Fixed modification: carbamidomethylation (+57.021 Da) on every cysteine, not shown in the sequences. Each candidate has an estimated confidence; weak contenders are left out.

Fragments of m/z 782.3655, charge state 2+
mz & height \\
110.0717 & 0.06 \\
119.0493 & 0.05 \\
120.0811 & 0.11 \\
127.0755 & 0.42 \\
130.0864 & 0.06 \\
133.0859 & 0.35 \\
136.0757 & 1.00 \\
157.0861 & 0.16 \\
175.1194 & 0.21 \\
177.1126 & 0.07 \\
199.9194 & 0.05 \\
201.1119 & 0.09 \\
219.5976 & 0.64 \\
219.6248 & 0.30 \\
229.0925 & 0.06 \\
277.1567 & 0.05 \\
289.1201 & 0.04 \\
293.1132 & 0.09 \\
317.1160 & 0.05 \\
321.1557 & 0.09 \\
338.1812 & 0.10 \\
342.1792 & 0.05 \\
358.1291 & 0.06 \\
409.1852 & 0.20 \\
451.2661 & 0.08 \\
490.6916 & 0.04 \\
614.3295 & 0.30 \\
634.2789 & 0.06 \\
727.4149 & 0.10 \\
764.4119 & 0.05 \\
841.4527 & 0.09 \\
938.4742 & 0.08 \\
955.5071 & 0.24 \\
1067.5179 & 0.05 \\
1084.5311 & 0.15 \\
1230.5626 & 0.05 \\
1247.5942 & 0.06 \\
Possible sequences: no reliable match

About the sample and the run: The origin of the sample is Plasmodium falciparum 3D7. Interaction partners of the Plasmodium falciparum RING-box protein Rbx1 were identified by Myc-Trap immunoprecipitation from parasites episomally expressing myc-tagged PfRbx1. Wild type D10 parasites processed the same way served as the control, with three experiments each. Sample conditions: treatment: Myc-Trap immunoprecipitation; extract: anti-Myc immunoprecipitate eluate. Digestion: trypsin. For these measurements the instrument was Q Exactive HF and fragmentation was done by HCD.